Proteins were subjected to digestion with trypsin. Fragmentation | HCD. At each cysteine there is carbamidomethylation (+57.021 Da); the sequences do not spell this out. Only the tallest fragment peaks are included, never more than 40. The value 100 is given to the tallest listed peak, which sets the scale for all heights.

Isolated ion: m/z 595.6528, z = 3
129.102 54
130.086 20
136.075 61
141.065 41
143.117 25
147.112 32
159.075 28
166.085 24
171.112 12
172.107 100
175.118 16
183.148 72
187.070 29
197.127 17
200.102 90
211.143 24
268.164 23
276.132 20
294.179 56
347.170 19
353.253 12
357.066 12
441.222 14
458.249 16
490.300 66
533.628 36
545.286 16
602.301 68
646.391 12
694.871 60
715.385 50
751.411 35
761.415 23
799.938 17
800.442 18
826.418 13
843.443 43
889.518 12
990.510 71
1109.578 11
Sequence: ADPLGLEAEKDGVPVFK, 99%
Modified residues: none | Molecular formula: C81H129N19O26 | Precursor mass error: +0.5 ppm | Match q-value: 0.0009 | Measured neutral mass: 1783.937 Da | Order not fixed by the main ion series: A1-D2, G5-K10, G12-V13
Fragment ions: y1 (147.112) | y2 (294.179) | y3++ (197.127) | y4 (490.300) | y6 (646.391) | y7 (761.415) | y13++ (694.871) | y14++ (751.411) | y15++ (799.938) | y15+++ (533.628) | b2 (187.070) | y1-H2O (129.102) | y1-NH3 (130.086) | a2 (159.075) | internal-PLG (268.164) | y15++ 13C (800.442)
Likely co-fragmented peptide: QAFQIGSPWR [z=2] - y1 (175.118) | b2 (200.102) | b3 (347.170) | y3 (458.249) | y5 (602.301) | y6 (715.385) | y7 (843.443) | y8 (990.510)